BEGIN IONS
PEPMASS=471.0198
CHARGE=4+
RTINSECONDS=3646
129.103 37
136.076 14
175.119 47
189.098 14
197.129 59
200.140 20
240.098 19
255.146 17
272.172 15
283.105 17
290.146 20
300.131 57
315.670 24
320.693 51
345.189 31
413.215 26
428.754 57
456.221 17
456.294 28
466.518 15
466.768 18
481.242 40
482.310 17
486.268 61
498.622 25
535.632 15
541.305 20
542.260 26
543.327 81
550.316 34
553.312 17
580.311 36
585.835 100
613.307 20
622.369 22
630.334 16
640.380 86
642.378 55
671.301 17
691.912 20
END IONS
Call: QLEQVIAKDLLPSRDR (confidence 99%)
Modified residues: none
Calculated mass: 1880.0480 Da
Error: +1.1 ppm
Matched intensity: 47%
Cleavages seen: 9 of 15
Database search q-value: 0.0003
Source protein: Fibrinogen alpha chain (FGA, P02671)
Observed mass: 1880.050 Da
Peak assignments: y1 175.12 | y2 290.15 | y5 630.33 | y5^2 315.67 | y7^2 428.75 | y8^2 486.27 | y9^2 550.32 | y10^2 585.84 | y11^2 642.38 | y12^2 691.91 | y5-17 613.31 | y9-18^2 541.31 | b4-18 481.24 | b5-18 580.31 | precursor-18^4 466.52 | precursor-17^4 466.77 | int. AK 200.14 | int. PSRD 456.22

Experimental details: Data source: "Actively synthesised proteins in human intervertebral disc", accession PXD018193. Species: Homo sapiens. Sample conditions: material: nucleus pulposus; treatment: ex vivo explant culture with heavy arginine and lysine in hypoxia (1% oxygen); time: 7 days; medium: arginine- and lysine-free alpha-MEM with 10% dialysed FBS, Arg6 and Lys4. Protein cleavage by trypsin. Spectra from Orbitrap Fusion Lumos, fragmentation method HCD.